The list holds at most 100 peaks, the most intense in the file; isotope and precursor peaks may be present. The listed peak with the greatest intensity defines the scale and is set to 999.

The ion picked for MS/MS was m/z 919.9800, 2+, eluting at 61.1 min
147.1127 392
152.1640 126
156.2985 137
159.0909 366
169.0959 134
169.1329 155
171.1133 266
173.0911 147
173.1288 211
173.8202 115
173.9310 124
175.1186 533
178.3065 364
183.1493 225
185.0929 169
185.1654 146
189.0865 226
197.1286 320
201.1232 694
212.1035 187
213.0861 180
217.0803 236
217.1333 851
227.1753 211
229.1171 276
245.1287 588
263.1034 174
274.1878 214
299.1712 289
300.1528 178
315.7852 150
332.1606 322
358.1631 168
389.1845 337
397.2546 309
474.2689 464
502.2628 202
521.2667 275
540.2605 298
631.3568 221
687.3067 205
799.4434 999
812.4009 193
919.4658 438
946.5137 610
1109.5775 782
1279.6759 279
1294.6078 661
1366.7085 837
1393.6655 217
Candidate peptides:
1. DIPFSGIYFPAYAHLK (secure)
Mods: none
Elemental formula: C91H127N19O22
Calculated monoisotopic mass: 1837.9403 Da
Precursor mass error: +2.8 ppm
Bond coverage: 9 of 15
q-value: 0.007
Precursor neutral mass: 1837.945 Da
Order not fixed by the main ion series: D1-I2, P3-F4, G6-I7, P10-A11, Y12-A13, H14-L15
Assigned peaks:
* 147.1127 = y1
* 201.1232 = a2
* 229.1171 = b2
* 332.1606 = int. PFS
* 397.2546 = y3
* 502.2628 = int. PFSGI
* 631.3568 = y5
* 799.4434 = y7
* 946.5137 = y8
* 1109.5775 = y9
* 1279.6759 = y11
* 1366.7085 = y12

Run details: Proteins were subjected to digestion with trypsin. Mass spectrometer: Orbitrap Fusion Lumos.